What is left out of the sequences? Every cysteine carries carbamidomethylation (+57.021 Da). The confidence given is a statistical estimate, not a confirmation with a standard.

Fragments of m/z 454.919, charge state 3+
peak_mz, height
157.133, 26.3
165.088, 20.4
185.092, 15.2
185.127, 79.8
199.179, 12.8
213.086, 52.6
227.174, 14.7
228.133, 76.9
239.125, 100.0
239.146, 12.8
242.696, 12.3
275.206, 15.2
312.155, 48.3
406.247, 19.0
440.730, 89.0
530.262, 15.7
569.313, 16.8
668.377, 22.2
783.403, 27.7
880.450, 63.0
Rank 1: GGLLAAPDVYMKK
Reliability: almost certain
Not ruled out: none
Matched intensity: 78%
Bonds covered: 7 of 12
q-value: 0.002
Precursor neutral mass: 1361.735 Da
Residues the ladder does not order: G1-L3, L4-A6
Annotated peaks:
ion	m/z
y7++	440.730
int LA	185.127
b3	228.133
y7	880.450
int PD	213.086
int PDV	312.155
y6	783.403
int LA-CO	157.133
y5	668.377
y3	406.247
y4	569.313
y2	275.206
int PD-CO	185.092
int LL	227.174
int LL-CO	199.179

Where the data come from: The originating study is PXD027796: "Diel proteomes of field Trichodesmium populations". Experimental condition: organism: Trichodesmium; material: colonies of mixed morphology; setting: open ocean surface, subtropical Atlantic; extract: SDS protein extract, tryptic digest. Cleavage enzyme: trypsin. The instrument in this experiment was Q Exactive HF.